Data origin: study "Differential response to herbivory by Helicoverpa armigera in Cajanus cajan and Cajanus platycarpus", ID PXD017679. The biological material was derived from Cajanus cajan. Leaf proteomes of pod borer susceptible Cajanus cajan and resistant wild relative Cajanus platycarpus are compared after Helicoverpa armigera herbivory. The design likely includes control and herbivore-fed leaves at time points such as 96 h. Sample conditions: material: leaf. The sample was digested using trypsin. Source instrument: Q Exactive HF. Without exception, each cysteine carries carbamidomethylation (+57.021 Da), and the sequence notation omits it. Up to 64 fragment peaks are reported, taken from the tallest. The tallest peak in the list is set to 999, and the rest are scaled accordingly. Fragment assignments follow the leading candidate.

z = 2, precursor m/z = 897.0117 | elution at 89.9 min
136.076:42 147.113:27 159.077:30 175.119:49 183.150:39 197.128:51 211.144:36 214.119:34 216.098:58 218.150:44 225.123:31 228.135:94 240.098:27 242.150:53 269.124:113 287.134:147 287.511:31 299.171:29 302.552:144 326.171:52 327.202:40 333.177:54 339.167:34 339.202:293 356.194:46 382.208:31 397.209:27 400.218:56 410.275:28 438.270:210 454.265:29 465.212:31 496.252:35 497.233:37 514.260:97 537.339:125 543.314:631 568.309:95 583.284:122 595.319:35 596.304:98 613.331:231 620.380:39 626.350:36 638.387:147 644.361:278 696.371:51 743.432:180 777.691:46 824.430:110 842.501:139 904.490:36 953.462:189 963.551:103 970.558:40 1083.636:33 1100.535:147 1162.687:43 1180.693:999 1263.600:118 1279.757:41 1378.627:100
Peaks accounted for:
147.113,y1
159.077,b2
183.150,int PL-28
197.128,int VP
211.144,int PL
214.119,int NV
216.098,int SQ
218.150,y2
228.135,int LN
242.150,int QL
269.124,b3-18
287.134,b3
326.171,int PLD
327.202,int LNV
333.177,y3
339.202,int PLQ
356.194,int QLN
382.208,b4-18
397.209,int PLDA
400.218,b4
438.270,int VPLQ
496.252,b5-18
497.233,b5-17
514.260,b5
537.339,int PLQVV
543.314,y5
595.319,b6-18
596.304,b6-17
613.331,b6
626.350,y6-18
638.387,int PLQVVT
644.361,y6
743.432,y7
842.501,y8
970.558,y9
1083.636,y10
1162.687,y11-18
1180.693,y11
1279.757,y12
Interpretation: ASQLNVPLQVVTPLDAK, probability 99%
PTMs: none | Chemical formula: C80H137N21O25 | Monoisotopic mass: 1792.0094 Da | Share of listed intensity explained: 74% | Cleavages seen: 14 of 16 | Protein match: Folylpolyglutamate synthase (KK1_038240, A0A151RD33) | Location: 246-262 | Taxon: Cajanus cajan | Precursor neutral mass: 1792.009 Da